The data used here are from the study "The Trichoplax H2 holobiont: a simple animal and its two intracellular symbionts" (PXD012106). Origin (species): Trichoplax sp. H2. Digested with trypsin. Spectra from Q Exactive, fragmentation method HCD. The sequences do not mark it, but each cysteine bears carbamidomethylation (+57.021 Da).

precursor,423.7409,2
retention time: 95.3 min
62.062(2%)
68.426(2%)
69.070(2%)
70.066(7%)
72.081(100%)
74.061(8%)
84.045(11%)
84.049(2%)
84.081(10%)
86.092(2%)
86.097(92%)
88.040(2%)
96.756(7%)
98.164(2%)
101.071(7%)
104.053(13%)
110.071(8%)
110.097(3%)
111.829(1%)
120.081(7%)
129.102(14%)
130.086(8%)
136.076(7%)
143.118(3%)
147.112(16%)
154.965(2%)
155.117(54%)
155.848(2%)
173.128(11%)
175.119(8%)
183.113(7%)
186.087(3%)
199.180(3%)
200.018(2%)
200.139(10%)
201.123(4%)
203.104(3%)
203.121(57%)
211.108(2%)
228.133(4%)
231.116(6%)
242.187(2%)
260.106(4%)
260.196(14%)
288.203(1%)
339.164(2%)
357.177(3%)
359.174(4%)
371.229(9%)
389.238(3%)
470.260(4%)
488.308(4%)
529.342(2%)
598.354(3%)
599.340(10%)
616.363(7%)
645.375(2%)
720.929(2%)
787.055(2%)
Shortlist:
1. VMQVELK | 0.99
PTMs: none | Molecular formula: C37H67N9O11S | Backbone bonds with an ion: 5 of 6 | Source protein: HP domain-containing protein (TRIADDRAFT_54421, B3RRZ6)
Assignments: 72.081 immonium V | 86.097 immonium L/I | 203.121 a2 | 147.112 y1 | 260.196 y2 | 129.102 y1-H2O | 104.053 immonium M | 84.045 immonium E-H2O | 599.340 y5-NH3 | 200.139 internal-QV-CO | 84.081 immonium K-NH3 | 371.229 y3-H2O | 130.086 y1-NH3 | 101.071 immonium Q | 616.363 y5 | 231.116 b2 | 359.174 b3 | 260.106 internal-MQ | 228.133 internal-QV | 488.308 y4 | 470.260 internal-QVEL | 357.177 internal-QVE | 598.354 y5-H2O | 389.238 y3 | 339.164 internal-QVE-H2O | 242.187 y2-H2O